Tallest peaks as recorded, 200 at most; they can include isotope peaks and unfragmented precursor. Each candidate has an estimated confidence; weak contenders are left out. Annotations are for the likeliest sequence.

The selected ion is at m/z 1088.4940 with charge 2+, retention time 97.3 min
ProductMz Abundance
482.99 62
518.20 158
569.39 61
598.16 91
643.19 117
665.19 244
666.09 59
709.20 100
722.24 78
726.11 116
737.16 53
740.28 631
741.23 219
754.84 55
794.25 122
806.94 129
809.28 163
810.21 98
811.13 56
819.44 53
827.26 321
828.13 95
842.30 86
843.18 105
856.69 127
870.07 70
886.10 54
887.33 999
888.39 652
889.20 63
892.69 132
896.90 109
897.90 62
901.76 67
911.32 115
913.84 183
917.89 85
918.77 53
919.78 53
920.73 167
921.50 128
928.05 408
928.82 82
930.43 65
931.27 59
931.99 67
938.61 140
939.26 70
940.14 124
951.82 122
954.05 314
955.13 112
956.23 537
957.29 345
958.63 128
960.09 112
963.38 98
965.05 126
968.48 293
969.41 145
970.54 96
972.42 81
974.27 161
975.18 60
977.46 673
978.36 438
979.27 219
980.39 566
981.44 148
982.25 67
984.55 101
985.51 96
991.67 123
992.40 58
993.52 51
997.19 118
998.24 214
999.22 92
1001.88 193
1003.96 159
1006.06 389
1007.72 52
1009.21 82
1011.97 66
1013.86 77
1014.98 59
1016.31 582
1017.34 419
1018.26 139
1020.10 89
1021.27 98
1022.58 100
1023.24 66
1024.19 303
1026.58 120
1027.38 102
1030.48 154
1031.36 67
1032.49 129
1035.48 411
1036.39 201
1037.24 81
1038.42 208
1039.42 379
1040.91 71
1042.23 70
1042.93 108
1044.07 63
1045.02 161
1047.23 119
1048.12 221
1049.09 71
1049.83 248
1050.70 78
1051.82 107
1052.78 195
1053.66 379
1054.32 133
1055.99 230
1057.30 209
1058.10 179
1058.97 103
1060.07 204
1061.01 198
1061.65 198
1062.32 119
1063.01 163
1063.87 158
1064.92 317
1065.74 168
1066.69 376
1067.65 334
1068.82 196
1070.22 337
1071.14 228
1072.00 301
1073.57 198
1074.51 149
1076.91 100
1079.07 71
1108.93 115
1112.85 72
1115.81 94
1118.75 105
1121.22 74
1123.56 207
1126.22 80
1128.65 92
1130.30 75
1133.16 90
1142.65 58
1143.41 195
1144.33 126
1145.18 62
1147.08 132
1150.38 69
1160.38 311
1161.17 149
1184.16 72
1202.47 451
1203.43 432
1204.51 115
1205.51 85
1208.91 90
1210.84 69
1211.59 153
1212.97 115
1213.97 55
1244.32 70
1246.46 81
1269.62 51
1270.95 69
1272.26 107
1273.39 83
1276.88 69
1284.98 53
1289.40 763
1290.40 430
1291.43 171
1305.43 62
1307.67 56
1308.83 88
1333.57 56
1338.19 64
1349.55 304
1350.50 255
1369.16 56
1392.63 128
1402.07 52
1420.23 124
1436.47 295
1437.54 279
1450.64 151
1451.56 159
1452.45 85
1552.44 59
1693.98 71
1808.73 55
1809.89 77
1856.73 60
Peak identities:
y6: 643.19
y7: 740.28
y8: 887.33
y9: 1016.31
y10: 1202.47
y11: 1349.55
y12: 1450.64
y15: 1808.73
b3: 482.99
b4: 598.16
b5: 726.11
b6: 827.26
b7: 974.27
b8: 1160.38
b9: 1289.40
b10: 1436.47
b15(2+): 977.46
b16(2+): 1006.06
y7-18: 722.24
b5-17: 709.20
b6-18: 809.28
b7-18: 956.23
y7 isotope: 741.23
b6 isotope: 828.13
y8 isotope: 888.39
b7-18 isotope: 957.29
b7 isotope: 975.18
y9 isotope: 1017.34
y10 isotope: 1203.43
b9 isotope: 1290.40
y11 isotope: 1350.50
b10 isotope: 1437.54
y12 isotope: 1451.56
Possible sequences:
1. [+57.0215]-YFDDQTFWEFPHLAVGF, 65%
2. YFDD[+57.0215]QTFWEFPHLAVGF, 5%
3. YFD[+57.0215]DQTFWEFPHLAVGF, 5%
4. none of these, 25%
Observed mass: 2174.973 Da

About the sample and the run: The proteins had been digested by trypsin. Method used for fragmentation: CID. Fragment masses are of low resolution, good to about 0.5 m/z.